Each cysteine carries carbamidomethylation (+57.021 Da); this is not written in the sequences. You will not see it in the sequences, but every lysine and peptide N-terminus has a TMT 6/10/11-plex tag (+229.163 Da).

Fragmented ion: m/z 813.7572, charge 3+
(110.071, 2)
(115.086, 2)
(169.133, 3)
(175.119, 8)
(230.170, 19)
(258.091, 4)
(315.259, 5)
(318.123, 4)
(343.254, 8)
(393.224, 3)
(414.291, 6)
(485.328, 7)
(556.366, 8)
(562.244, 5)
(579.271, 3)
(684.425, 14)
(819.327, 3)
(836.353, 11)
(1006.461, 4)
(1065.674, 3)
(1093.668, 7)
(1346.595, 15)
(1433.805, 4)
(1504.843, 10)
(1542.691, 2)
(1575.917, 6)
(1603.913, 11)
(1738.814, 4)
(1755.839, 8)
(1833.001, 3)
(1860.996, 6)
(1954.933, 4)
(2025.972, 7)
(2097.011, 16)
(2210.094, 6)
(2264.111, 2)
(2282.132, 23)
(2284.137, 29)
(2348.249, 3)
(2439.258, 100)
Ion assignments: 175.119: y1; 579.271: y4; 836.353: y6; 1006.461: y8; 1346.595: y12; 1755.839: y16; 1954.933: y18; 2025.972: y19; 2097.011: y20; 343.254: b1; 414.291: b2; 485.328: b3; 556.366: b4; 684.425: b5; 1093.668: b9; 1433.805: b13; 1504.843: b14; 1603.913: b15; 1860.996: b17; 318.123: y2-NH3; 562.244: y4-NH3; 819.327: y6-NH3; 1542.691: y14-NH3; 1738.814: y16-NH3; 315.259: a1; 1065.674: a9; 1575.917: a15; 1833.001: a17; 2439.258: precursor; 258.091: int(PC); 230.170: whole tag
Shortlist: {"LAAAQPVGRPGGEAVPCPFCR": "99%"}
Modifications: only the fixed ones
Elemental formula: C103[13C]4H172N31[15N]O29S2
Share of listed intensity explained: 81%
Bond coverage: 11 of 20
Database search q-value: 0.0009
From protein: RING finger protein 223 (RNF223, E7ERA6)
Protein positions: 82-102
Species: Homo sapiens
Measured neutral mass: 2438.250 Da
Residues the ladder does not order: P6-R9, P10-E13, P16-C17, P18-C20

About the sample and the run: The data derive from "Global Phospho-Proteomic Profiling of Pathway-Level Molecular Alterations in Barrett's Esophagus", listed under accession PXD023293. Sample organism: Homo sapiens. Biopsies lysed in 8 M urea, homogenized, reduced/alkylated, trypsin digested, TMT-11plex labelled and pooled; offline reverse-phase fractionation (discovery cohort); TiO2 phosphopeptide enrichment; Easy nLC 1200 nanoflow LC on Q Exactive HF-X, HCD; MaxQuant search. Sample details: material: esophageal biopsy; multiplexed: Barrett's esophagus, paired adjacent normal and non-Barrett's control biopsies. enzyme=trypsin. Note that the instrument was Q Exactive HF-X. Peaks come from MaxQuant's processed lists, in which most multiply charged fragments are given as 1+.